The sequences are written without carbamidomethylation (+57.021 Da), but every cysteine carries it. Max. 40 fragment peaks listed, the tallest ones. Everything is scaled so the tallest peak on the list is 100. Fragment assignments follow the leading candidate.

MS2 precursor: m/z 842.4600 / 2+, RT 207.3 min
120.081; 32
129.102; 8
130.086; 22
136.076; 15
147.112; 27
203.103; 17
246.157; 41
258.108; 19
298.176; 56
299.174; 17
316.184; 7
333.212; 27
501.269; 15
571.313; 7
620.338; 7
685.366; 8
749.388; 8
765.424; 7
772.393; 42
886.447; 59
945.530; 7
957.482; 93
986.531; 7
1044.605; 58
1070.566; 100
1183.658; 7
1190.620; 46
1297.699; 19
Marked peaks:
- 147.112: y1 +K
- 333.212: y3 +SV
- 620.338: y6 +MGV
- 749.388: y7 +E
- 886.447: y8 +H
- 957.482: y9 +A
- 1070.566: y10 +I
- 1183.658: y11 +I
- 1297.699: y12 +N
- 203.103: b2 +TT
- 316.184: b3 +L
- 501.269: b5 +AN
- 129.102: y1-H2O
- 130.086: y1-NH3
- 298.176: b3-H2O
- 299.174: int(LAN)
Call: TTLANIIAHEMGVSVK
How sure: near certain, 99%
Modified residues: none | Formula: C73H126N20O23S | Calculated monoisotopic mass: 1682.9025 Da | Precursor mass error: +1.7 ppm | Share of listed intensity explained: 63% | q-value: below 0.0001 | Source protein: Holliday junction branch migration complex subunit RuvB (ruvB, Q88NJ0) | Protein's organism: Pseudomonas putida | Precursor neutral mass: 1682.905 Da | Order not shown by the fragments: M11-V13, S14-V15

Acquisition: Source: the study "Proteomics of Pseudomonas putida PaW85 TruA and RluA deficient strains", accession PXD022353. Organism: Pseudomonas putida KT2440. Conditions of this sample: strain: PaW85 (KT2440 isogenic); material: whole cells; genotype: wild type; medium: M9 glucose + casamino acids; time: mid-log phase. Proteins were digested with trypsin. Mass spectrometer used: LTQ Orbitrap XL.